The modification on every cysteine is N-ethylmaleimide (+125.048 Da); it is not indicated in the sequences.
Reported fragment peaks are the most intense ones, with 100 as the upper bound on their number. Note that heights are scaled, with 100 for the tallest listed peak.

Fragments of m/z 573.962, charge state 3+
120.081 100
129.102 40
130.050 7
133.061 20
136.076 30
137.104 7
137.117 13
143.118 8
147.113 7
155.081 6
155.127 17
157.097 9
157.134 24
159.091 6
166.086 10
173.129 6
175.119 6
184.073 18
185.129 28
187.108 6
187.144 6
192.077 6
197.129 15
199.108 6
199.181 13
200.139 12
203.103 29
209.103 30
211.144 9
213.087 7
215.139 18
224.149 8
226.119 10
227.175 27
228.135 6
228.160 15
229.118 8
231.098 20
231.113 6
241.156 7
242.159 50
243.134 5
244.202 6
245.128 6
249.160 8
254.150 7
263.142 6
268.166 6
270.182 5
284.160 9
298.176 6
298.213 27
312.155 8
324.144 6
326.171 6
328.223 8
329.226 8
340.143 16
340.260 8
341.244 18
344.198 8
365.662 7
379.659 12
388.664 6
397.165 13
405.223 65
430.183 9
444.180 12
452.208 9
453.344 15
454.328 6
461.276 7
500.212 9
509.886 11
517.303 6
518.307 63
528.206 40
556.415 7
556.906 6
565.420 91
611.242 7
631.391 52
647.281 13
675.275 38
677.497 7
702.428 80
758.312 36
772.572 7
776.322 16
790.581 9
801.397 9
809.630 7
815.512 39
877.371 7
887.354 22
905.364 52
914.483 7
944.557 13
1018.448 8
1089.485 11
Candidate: AHMGMFTELAILYSK(+8.01)
Probability correct: 99%
Competing matches: none in contention
Modified residues: a heavy SILAC label on K15
Calculated monoisotopic mass: 1718.8615 Da
Explained intensity: 64%
Bond coverage: 13 of 14
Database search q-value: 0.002
Matched peaks:
120.08  imm. F
702.43  y6+
405.22  y3+
518.31  y4+
905.36  b8+
631.39  y5+
242.16  y2+
528.21  b5+
815.51  y7+
675.28  b6+
758.31  b7-H2O+
136.08  imm. Y
209.10  b2+
203.10  int. TE-CO
185.13  int. LA
298.21  int. LAI
227.18  int. IL
157.13  int. LA-CO
887.35  b8-H2O+
231.10  int. TE
215.14  int. EL-CO
155.13  y1+
776.32  b7+
340.14  b3+
397.17  b4+
199.18  int. IL-CO
944.56  y8+
137.12  y1-H2O+
647.28  a6+
379.66  b7-H2O++
444.18  b8-H2O++
1089.49  b10+
500.21  a5+
224.15  y2-H2O+
1018.45  b9+
877.37  a8+
461.28  int. AILY
213.09  int. TE-H2O
388.66  b7++
243.13  int. EL

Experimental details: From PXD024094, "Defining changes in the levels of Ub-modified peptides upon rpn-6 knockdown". The sample is from Caenorhabditis elegans. Study of how proteasome loss changes ubiquitinated peptides in young adult Caenorhabditis elegans. Day-5 adult worms were fed control vector RNAi or rpn-6 RNAi, and diGly-modified peptides were enriched and quantified label-free. Proteins were cut into peptides with trypsin. Precursors were fragmented using HCD; instrument: Q Exactive HF.